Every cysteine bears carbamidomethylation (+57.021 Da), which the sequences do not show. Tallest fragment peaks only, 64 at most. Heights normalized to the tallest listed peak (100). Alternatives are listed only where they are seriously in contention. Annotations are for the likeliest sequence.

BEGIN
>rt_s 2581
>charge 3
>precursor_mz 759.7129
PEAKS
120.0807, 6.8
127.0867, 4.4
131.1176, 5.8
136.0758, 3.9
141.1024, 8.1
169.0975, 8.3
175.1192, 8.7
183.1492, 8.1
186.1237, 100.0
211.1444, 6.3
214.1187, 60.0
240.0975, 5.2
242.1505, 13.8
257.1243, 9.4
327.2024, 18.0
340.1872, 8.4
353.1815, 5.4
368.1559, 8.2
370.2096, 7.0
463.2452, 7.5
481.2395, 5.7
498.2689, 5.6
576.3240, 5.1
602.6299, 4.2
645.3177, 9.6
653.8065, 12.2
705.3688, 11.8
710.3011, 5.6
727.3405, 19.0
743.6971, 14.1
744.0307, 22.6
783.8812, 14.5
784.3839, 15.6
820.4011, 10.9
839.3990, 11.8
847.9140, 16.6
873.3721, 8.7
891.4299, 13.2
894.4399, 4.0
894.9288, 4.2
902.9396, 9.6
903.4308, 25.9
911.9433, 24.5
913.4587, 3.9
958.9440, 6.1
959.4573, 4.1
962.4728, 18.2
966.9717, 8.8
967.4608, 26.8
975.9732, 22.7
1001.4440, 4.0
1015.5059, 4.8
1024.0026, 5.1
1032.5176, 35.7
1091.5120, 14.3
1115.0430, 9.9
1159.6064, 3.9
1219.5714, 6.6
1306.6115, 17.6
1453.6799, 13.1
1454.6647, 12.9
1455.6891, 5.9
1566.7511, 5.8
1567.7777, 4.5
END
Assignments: 175.1192: y1+, 463.2452: y3+, 576.3240: y4+, 705.3688: y5+, 820.4011: y6+, 891.4299: y7+, 962.4728: y8+, 1091.5120: y9+, 1219.5714: y10+, 1306.6115: y11+, 653.8065: y11++, 1453.6799: y12+, 727.3405: y12++, 1566.7511: y13+, 783.8812: y13++, 847.9140: y14++, 911.9433: y15++, 975.9732: y16++, 1032.5176: y17++, 214.1187: b2+, 327.2024: b3+, 839.3990: y14-NH3++, 902.9396: y15-H2O++, 903.4308: y15-NH3++, 966.9717: y16-H2O++, 967.4608: y16-NH3++, 1024.0026: y17-NH3++, 186.1237: a2+, 242.1505: int LQ, 257.1243: int QQ, 370.2096: int LQQ, 498.2689: int LQQQ, 120.0807: imm. F, 784.3839: y13++ isotope
Candidates, best first: {"NVLQQQLFSQEAADEICKR": "99%"}
Formula: C96H157N29O33S | Calculated monoisotopic mass: 2276.1219 Da | Intensity explained: 74% | Protein match: Josephin-2 (JOSD2, Q8TAC2) | Position in protein: 31-49 | Peptide ends: one end was not made by the enzyme | Residues the ladder does not order: N1-V2, C17-K18

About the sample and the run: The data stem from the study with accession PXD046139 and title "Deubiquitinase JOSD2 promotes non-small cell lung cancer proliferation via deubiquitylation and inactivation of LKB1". The sample is from Homo sapiens. Cleavage enzyme: trypsin. Spectra were acquired by HCD fragmentation; the instrument was Q Exactive Plus.